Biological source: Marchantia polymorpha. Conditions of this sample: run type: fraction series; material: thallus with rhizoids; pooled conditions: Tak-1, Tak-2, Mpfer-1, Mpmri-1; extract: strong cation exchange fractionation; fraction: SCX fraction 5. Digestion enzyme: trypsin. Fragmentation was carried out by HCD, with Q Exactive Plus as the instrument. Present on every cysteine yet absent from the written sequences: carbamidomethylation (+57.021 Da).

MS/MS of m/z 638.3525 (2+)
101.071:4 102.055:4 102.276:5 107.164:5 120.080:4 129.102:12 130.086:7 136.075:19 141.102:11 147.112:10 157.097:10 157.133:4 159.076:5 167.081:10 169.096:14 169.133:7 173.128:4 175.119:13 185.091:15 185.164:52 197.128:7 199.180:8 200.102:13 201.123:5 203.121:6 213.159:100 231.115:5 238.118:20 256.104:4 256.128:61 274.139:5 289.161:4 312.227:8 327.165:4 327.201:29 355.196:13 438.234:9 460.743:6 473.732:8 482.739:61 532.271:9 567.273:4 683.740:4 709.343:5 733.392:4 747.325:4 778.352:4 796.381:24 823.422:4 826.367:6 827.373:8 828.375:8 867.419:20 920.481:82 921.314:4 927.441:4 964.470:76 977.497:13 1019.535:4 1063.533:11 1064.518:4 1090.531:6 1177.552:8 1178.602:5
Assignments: 102.06 -> E immonium; 129.10 -> y1-H2O; 130.09 -> y1-NH3; 136.08 -> Y immonium; 141.10 -> PA-CO internal; 147.11 -> y1; 159.08 -> AS internal; 169.10 -> PA internal; 169.13 -> VP-CO internal; 185.16 -> a2; 197.13 -> VP internal; 201.12 -> y2-NH3; 213.16 -> b2; 238.12 -> PAS-H2O internal; 256.13 -> PAS internal; 312.23 -> b3; 327.17 -> PASA internal; 355.20 -> VPAS internal; 438.23 -> y4; 473.73 -> y10-H2O(2+); 482.74 -> y10(2+); 532.27 -> y11(2+); 567.27 -> y5; 709.34 -> y7; 796.38 -> y8; 867.42 -> y9; 964.47 -> y10; 1063.53 -> y11
Candidate sequences:
  LVVPASAAEGYAK (99%)
Mods: none | Formula: C58H94N14O18 | Calculated mass: 1274.6871 Da | Bond coverage: 8 of 12 | Stretches of unproven order: L1-V2, G10-A12